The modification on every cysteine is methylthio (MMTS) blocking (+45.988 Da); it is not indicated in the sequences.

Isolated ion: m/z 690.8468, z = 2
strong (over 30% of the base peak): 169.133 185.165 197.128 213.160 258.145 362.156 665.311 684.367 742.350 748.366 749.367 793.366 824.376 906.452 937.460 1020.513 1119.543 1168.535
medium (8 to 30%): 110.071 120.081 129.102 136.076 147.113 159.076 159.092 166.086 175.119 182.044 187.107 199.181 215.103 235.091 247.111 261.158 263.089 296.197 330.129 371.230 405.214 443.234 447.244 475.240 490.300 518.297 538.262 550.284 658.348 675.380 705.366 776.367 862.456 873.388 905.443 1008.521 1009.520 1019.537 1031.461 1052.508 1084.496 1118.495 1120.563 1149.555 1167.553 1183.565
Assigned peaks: a2 at 185.165 | y8 at 906.452 | b2 at 213.160 | y10 at 1168.535 | b3 at 362.156 | y7 at 793.366 | y6 at 665.311 | y9 at 1019.537 | y1 at 147.113 | y5 at 550.284 | b4 at 475.240 | y1-H2O at 129.102 | a4 at 447.244
Matches:
* VLCIIQDTTNSK (confidence 99%)
Molecular formula: C57H101N15O20S2; Monoisotopic mass: 1379.6789 Da; Explained intensity: 33%; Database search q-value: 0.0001; Residues the ladder does not order: V1-L2, T8-S11

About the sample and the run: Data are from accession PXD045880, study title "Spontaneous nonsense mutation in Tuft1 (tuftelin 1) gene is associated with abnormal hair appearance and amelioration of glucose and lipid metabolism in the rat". The sample was prepared from Rattus norvegicus. Experimental condition: strain: BXH6 recombinant inbred; material: liver; genotype: Tuft1 nonsense mutant. The sample was digested using trypsin. Spectra were recorded on Orbitrap Exploris 480 using HCD fragmentation.